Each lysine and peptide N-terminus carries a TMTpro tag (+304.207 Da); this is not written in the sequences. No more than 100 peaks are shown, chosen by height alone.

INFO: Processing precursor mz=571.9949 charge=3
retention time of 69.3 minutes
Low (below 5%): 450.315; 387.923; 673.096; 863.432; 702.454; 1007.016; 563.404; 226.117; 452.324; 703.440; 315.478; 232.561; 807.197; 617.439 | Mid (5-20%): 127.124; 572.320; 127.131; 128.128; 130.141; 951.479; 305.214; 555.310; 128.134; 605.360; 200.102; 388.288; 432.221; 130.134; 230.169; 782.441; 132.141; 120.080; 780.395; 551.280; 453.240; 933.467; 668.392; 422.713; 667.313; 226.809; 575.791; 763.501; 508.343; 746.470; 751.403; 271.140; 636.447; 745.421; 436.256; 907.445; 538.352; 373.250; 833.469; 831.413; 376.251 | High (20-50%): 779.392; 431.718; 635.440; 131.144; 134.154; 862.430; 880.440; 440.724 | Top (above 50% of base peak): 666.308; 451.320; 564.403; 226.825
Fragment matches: 127.124 [tag reporter]; 127.131 [tag reporter]; 128.128 [tag reporter]; 128.134 [tag reporter]; 130.134 [tag reporter]; 130.141 [tag reporter]; 131.144 [tag reporter]; 132.141 [tag reporter]; 134.154 [tag reporter]; 200.102 [int AQ]; 271.140 [int AQA]; 305.214 [tag ion]; 436.256 [b1]; 451.320 [y1]; 452.324 [y1+i]; 551.280 [b2]; 564.403 [y2]; 635.440 [y3]; 636.447 [y3+i]; 666.308 [b3]; 667.313 [b3+i]; 746.470 [y4-17]; 763.501 [y4]; 779.392 [b4]; 780.395 [b4+i]; 862.430 [b5-18]; 863.432 [b5-18+i]; 880.440 [b5]; 933.467 [b6-18]; 951.479 [b6]
Sequence: MDDLTAQALK
Estimated probability: 0.99
Elemental formula: C62[13C]14H130N14[15N]4O23S
Calculated mass: 1712.9628 Da
Error: +0.0 ppm
Explained intensity: 65%
Cleavages seen: 9 of 9
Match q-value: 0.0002
Order taken from the database: none

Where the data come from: Digested with trypsin. MS instrument: Orbitrap Fusion Lumos.